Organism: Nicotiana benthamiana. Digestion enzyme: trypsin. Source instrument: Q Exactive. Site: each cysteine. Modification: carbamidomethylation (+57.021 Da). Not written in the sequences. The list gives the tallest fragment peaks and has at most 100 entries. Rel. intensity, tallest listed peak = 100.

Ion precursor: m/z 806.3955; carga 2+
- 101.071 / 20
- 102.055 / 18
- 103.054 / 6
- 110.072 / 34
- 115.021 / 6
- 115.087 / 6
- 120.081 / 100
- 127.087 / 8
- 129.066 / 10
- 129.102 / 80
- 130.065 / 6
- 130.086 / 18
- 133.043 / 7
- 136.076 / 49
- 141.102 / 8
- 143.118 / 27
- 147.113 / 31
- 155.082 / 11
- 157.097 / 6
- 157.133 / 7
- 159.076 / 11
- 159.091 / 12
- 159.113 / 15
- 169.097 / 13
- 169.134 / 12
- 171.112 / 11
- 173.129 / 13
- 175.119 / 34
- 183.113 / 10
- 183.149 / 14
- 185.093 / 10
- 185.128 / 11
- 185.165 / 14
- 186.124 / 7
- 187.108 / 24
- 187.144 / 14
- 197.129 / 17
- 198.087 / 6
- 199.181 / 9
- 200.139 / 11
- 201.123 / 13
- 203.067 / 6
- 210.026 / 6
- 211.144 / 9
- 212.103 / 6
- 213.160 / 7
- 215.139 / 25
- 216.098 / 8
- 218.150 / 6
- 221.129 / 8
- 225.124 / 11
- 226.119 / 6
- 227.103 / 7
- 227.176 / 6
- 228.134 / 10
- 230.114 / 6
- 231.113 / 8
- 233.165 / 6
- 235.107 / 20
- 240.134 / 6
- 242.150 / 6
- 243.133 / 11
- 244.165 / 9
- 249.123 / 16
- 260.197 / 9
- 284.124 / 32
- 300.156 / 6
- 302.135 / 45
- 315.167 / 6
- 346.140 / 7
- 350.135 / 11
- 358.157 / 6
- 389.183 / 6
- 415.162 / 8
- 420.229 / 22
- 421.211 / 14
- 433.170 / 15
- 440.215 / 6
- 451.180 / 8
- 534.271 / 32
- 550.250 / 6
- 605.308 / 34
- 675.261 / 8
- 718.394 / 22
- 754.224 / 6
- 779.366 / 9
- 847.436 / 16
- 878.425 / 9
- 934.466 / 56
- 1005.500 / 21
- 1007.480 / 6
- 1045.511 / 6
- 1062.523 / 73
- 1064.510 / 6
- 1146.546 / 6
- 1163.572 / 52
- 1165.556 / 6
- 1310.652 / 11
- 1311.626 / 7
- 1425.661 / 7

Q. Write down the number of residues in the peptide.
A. A total of 15 residues.

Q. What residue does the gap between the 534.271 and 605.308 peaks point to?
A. A gap of 71.037 fits alanine (A), residue mass 71.037.

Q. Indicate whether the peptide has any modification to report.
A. No, there is none to report.

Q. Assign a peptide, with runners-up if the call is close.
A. VSDFTGASELANCLK
Assignment confidence: 0.90

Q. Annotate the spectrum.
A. y1 147.11 | y2 260.20 | y3 420.23 | y4 534.27 | y5 605.31 | y6 718.39 | y7 847.44 | y8 934.47 | y9 1005.50 | y10 1062.52 | y11 1163.57 | y12 1310.65 | y13 1425.66 | b2 187.11 | b3 302.14 | b5 550.25 | y1-H2O 129.10 | y1-NH3 130.09 | y11-NH3 1146.55 | b2-H2O 169.10 | b3-H2O 284.12 | a2 159.11 | GA-CO internal 101.07 | GA internal 129.07 | LA-CO internal 157.13 | TG internal 159.08 | LA internal 185.13 | GAS-H2O internal 198.09 | SD internal 203.07 | TGA-H2O internal 212.10 | EL-CO internal 215.14 | GAS internal 216.10 | FT-CO internal 221.13 | EL-H2O internal 225.12 | TGA internal 230.11 | FT-H2O internal 231.11 | EL internal 243.13 | FT internal 249.12 | SDF internal 350.14 | SDFT internal 451.18 | immonium E 102.06 | immonium F 120.08 | immonium C(cam) 133.04